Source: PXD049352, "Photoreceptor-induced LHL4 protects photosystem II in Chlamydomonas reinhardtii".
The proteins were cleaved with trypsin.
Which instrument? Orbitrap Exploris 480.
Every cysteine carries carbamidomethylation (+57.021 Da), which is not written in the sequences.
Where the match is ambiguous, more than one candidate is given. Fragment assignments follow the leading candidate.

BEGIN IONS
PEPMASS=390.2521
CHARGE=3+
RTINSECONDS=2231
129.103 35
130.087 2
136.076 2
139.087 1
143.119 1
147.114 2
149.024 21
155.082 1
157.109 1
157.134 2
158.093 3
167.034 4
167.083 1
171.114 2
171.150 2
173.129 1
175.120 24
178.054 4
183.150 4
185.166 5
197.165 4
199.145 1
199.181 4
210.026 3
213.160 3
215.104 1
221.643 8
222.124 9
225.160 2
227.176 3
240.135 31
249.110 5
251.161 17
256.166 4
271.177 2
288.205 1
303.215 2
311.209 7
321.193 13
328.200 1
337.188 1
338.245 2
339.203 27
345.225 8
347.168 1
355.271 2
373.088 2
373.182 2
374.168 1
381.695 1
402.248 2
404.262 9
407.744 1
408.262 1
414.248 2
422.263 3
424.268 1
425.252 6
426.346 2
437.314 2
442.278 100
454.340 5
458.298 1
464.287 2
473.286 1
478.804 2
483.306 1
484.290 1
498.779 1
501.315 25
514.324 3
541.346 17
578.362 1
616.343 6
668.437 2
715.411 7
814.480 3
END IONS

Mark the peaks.
  175.120 y1 +R
  303.215 y2 +K
  404.262 y3 +T
  501.315 y4 +P
  251.161 y4^2+
  616.343 y5 +D
  715.411 y6 +V
  814.480 y7 +V
  407.744 y7^2+
  464.287 y8^2+ +L
  355.271 b3 +KLL
  454.340 b4 +V
  668.437 b6 +VD
  157.109 y1-H2O
  158.093 y1-NH3
  483.306 y4-H2O
  484.290 y4-NH3
  225.160 b2-NH3
  338.245 b3-NH3
  437.314 b4-NH3
  426.346 a4

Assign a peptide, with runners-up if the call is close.
KLLVVDPTKR - 0.99